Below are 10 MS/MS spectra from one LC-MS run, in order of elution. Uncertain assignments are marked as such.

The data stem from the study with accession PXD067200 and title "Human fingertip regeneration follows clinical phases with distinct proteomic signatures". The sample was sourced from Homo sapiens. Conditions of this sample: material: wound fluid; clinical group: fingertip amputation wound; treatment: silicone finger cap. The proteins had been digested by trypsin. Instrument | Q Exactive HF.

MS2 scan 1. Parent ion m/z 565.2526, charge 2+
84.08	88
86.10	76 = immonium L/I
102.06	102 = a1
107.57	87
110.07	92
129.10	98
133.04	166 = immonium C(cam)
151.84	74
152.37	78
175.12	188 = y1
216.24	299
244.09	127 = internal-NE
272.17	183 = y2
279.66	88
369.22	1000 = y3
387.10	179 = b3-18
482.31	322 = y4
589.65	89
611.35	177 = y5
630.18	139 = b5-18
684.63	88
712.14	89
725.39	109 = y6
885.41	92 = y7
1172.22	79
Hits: {"EDC[+57.0215]NELPPR": 0.99}
Precursor error: +3.3 ppm | Cleavages seen: 7 of 8 | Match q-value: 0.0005 | Source protein: Complement factor H (CFH, P08603) | Precursor neutral mass: 1128.491 Da

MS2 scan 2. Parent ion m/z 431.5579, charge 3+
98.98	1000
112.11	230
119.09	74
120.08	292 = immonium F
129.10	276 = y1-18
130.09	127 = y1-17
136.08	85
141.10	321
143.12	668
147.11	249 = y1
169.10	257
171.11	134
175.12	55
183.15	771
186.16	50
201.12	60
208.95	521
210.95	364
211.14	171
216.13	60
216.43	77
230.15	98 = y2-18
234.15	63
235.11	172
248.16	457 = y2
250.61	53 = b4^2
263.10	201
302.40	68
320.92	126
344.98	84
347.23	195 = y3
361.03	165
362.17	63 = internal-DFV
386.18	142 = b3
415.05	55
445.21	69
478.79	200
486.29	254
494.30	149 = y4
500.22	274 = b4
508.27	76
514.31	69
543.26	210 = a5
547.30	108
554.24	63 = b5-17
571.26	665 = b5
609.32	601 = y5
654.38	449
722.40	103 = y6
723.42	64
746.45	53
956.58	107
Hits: {"NRN[+0.9840]NALDFVTK": 0.55, "N[+0.9840]RNNALDFVTK": 0.35}
Source protein: Apolipoprotein B-100 (APOB, P04114) | Precursor neutral mass: 1291.652 Da

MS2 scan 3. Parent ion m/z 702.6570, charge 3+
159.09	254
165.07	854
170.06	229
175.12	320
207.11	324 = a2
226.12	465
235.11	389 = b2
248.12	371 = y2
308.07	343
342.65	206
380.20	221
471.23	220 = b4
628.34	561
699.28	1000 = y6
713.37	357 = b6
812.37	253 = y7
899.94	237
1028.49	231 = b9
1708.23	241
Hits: {"SFVHLEPMSHELPC[+57.0215]GHTQ": 0.90}
Precursor error: +1.6 ppm | Cleavages seen: 7 of 17 | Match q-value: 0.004 | Source protein: Alpha-2-macroglobulin (A2M, P01023) | Precursor neutral mass: 2104.949 Da

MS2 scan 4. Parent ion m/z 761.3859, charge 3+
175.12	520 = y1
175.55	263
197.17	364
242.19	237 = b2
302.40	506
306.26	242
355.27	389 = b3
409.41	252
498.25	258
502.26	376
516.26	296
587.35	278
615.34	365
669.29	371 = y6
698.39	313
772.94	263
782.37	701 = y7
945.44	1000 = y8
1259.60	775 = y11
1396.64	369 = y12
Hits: {"KLISVDTEHSNIYLQN[-17.0265]GPDR": 0.25, "KLISVDTEHSNIYLQ[-17.0265]NGPDR": 0.15, "other": 0.60}
Precursor neutral mass: 2281.136 Da

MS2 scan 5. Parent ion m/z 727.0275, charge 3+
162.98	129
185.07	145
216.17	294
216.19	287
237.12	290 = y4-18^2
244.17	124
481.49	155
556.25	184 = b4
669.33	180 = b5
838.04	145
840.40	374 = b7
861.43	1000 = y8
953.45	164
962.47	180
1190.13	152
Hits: {"[+42.0106]-HNVYINGITYTPVSSTNEK": 0.40, "other": 0.60}
Precursor neutral mass: 2178.061 Da

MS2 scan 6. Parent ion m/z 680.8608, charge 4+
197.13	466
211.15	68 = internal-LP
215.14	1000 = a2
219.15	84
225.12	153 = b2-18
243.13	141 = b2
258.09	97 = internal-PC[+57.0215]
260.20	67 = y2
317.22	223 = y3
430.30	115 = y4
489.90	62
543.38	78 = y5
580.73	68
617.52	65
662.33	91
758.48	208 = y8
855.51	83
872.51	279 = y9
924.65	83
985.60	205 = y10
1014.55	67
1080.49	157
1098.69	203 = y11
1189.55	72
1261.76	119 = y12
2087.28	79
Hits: {"ELPC[+57.0215]GHTQTVQAHYILNGGTLLGLK": 0.90}
Precursor error: +0.9 ppm | Cleavages seen: 10 of 24 | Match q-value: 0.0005 | Source protein: Alpha-2-macroglobulin (A2M, P01023) | Precursor neutral mass: 2719.414 Da

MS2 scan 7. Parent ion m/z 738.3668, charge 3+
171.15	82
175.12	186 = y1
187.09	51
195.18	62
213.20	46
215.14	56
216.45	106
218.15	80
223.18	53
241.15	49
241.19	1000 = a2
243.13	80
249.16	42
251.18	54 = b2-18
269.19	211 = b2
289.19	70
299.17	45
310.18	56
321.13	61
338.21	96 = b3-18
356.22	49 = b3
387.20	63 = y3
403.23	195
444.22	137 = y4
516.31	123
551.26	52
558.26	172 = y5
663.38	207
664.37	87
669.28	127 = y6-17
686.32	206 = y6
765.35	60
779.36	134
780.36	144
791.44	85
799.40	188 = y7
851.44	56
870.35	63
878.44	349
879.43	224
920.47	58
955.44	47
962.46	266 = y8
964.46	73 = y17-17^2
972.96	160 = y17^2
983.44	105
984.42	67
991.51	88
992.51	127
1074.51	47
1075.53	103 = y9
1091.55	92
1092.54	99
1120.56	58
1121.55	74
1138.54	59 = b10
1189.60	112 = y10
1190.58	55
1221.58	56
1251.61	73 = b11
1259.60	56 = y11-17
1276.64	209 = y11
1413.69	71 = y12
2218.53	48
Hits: {"[+42.0106]-LISVDTEHSNIYLQNGPDR": 0.80, "other": 0.20}
Precursor neutral mass: 2212.079 Da

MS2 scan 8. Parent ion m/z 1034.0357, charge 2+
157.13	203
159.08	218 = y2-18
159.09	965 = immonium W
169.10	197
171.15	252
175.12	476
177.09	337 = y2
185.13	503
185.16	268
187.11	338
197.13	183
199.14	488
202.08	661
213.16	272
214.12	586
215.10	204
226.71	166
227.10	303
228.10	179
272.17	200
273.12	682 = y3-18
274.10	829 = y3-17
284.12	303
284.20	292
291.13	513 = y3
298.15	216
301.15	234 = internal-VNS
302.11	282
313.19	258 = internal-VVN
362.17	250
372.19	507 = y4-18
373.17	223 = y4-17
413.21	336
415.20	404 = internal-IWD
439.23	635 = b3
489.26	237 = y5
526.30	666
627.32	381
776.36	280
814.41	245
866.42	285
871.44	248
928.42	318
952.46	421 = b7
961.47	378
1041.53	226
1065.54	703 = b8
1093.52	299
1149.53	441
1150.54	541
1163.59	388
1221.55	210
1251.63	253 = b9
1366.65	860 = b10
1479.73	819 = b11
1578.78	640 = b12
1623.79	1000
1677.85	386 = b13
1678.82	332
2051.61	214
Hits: {"KYFPETWIWDLVVVNSA": 0.99}
Precursor error: +2.7 ppm | Cleavages seen: 10 of 16 | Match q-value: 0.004 | Source protein: Alpha-2-macroglobulin (A2M, P01023) | Precursor neutral mass: 2066.057 Da

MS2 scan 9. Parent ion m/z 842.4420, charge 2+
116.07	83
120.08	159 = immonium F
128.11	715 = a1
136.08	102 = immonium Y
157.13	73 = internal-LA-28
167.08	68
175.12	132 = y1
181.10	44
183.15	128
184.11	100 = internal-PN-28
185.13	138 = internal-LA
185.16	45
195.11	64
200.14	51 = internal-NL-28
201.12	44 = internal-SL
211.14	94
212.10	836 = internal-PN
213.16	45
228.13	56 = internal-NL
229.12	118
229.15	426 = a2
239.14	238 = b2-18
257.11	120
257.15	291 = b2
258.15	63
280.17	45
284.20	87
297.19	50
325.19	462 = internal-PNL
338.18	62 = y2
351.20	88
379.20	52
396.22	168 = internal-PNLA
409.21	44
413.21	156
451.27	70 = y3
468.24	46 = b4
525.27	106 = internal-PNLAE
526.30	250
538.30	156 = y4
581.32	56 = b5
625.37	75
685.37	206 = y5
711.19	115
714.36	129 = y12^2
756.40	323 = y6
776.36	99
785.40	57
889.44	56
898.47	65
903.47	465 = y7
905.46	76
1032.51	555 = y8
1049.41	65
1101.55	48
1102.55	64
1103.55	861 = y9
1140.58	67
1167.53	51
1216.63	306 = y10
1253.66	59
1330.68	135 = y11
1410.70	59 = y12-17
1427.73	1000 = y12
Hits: {"[+42.0106]-ITPNLAEFAFSLYR": 0.85, "other": 0.15}
Precursor error: +1.6 ppm | Cleavages seen: 12 of 13 | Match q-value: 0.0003 | Source protein: Alpha-1-antitrypsin (SERPINA1, P01009) | Precursor neutral mass: 1682.869 Da

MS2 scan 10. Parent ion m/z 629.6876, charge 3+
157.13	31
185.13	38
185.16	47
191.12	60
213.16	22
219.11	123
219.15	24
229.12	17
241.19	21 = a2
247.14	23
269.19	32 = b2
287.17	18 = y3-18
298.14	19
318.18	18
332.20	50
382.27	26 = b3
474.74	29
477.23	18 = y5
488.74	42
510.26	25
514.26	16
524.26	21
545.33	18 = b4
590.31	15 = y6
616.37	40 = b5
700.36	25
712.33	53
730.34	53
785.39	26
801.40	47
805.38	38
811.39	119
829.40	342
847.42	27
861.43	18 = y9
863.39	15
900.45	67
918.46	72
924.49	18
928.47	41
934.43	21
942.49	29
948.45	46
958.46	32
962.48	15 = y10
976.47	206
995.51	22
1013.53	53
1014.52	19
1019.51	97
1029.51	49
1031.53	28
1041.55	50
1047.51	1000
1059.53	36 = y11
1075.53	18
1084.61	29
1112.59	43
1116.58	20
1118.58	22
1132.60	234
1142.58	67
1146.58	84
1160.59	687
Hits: {"[+42.0106]-LLIYAVLPTGDVIGDSAK": 0.40, "other": 0.60}
Precursor neutral mass: 1886.041 Da